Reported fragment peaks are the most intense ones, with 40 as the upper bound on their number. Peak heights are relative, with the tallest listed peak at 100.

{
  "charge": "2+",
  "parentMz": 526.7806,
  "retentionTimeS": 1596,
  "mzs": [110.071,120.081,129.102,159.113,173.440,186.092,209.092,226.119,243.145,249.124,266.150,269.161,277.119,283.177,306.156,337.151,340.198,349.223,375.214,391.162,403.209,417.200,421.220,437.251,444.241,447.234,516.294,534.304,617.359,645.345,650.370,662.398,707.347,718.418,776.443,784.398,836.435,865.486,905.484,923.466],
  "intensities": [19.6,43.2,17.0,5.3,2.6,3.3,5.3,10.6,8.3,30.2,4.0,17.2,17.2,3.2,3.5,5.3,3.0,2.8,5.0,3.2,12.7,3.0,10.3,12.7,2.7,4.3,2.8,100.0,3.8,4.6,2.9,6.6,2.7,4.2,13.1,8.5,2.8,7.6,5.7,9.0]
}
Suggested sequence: FENKPPAHI
Match probability: 99%
Other contenders: nothing close
Modified residues: none
Monoisotopic mass: 1051.5451 Da
Share of listed intensity explained: 72%
Backbone bonds with an ion: 7 of 8
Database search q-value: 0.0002
From protein: Tight junction protein 1 (TJP1, Q07157)
Species: Homo sapiens
Observed mass: 1051.547 Da
Stretches of unproven order: H8-I9
Peak assignments:
imm H: 110.07
imm F: 120.08
internal NK: 243.15
a2: 249.12
internal PPA: 266.15
y2: 269.16
b2: 277.12
internal PAH: 306.16
y3: 340.20
b3: 391.16
internal PPAH: 403.21
y4: 437.25
y8-H2O 2+: 444.24
y5: 534.30
y6: 662.40
y7: 776.44
b7: 784.40
y8: 905.48

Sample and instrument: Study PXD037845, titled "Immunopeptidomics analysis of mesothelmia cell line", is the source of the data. Biological source: Homo sapiens. Was there a digestion step? No, the peptides were measured without protease treatment. The mass spectrometer used for acquisition was Orbitrap Fusion.